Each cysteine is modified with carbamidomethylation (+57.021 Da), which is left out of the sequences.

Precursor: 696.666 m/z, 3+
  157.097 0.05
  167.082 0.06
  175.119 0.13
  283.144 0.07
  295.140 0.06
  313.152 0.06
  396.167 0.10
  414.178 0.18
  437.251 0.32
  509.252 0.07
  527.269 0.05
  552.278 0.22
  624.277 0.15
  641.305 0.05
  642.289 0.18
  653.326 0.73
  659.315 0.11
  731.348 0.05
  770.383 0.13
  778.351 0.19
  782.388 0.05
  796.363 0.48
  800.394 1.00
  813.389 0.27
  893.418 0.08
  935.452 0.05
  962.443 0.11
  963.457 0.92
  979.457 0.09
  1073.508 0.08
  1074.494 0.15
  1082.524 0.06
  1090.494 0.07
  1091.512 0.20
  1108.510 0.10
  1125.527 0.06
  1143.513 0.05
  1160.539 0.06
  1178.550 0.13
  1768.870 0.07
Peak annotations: 175.12: y1, 437.25: y3, 552.28: y4, 653.33: y5, 800.39: y6, 963.46: y7, 1091.51: y8, 1178.55: y9, 414.18: b3, 642.29: b5, 813.39: b6, 1125.53: b9, 782.39: y6-18, 1073.51: y8-18, 1074.49: y8-17, 1160.54: y9-18, 396.17: b3-18, 509.25: b4-18, 624.28: b5-18, 796.36: b6-17, 893.42: b7-17, 979.46: b8-18, 1108.51: b9-17, 295.14: internal PSQ-18, 313.15: internal PSQ
Peptide call: EFHLDK(carb)PSQYFTDYVR
ID confidence: 90%
Mods: carbamylation on K6
Formula: C96H134N24O29
Calculated monoisotopic mass: 2086.9749 Da
Bonds covered: 11 of 15
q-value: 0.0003

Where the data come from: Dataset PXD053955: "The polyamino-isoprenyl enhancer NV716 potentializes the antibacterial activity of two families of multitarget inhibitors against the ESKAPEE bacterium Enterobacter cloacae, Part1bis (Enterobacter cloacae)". Organism of origin: Enterobacter cloacae. Sample conditions: strain: ATCC 23355; material: cell lysate; extract: streptavidin enrichment of click-labelled proteins. Cleavage enzyme: trypsin. Instrument for these spectra: Q Exactive Plus. Peaks come from MaxQuant's processed lists, in which most multiply charged fragments are given as 1+.